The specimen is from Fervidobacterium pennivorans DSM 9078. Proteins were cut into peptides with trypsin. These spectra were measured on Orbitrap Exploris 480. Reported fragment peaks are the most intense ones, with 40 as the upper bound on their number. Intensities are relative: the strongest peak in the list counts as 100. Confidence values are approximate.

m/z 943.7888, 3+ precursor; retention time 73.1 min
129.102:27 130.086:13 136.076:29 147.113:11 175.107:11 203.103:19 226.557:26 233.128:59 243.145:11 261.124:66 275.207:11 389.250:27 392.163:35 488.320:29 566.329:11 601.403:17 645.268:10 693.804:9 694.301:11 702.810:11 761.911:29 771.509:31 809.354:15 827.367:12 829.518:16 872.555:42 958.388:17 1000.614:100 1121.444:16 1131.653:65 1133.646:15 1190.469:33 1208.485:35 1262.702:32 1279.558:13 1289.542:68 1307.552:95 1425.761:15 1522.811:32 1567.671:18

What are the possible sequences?
TTYDPNHEYSVPYMMGATGLIVNKK 0.99

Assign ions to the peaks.
1000.61 is y(10), 1307.55 is b(11), 1289.54 is b(11)-H2O, 261.12 is internal PY, 1131.65 is y(11), 233.13 is internal PY-CO, 872.56 is y(8), 1208.49 is b(10), 392.16 is internal PYM, 1190.47 is b(10)-H2O, 1262.70 is y(12), 1522.81 is y(14), 771.51 is y(7), 136.08 is immonium Y, 761.91 is y(14)^2, 488.32 is y(4), 389.25 is y(3), 129.10 is y(1)-H2O, 203.10 is b(2), 1567.67 is b(13), 601.40 is y(5), 958.39 is b(8), 1121.44 is b(9), 1425.76 is y(13), 1279.56 is a(11), 130.09 is y(1)-NH3, 566.33 is y(11)^2, 702.81 is b(12)^2, 243.15 is internal NK, 275.21 is y(2), 147.11 is y(1), 175.11 is a(2), 694.30 is b(12)-H2O^2 M+1, 693.80 is b(12)-H2O^2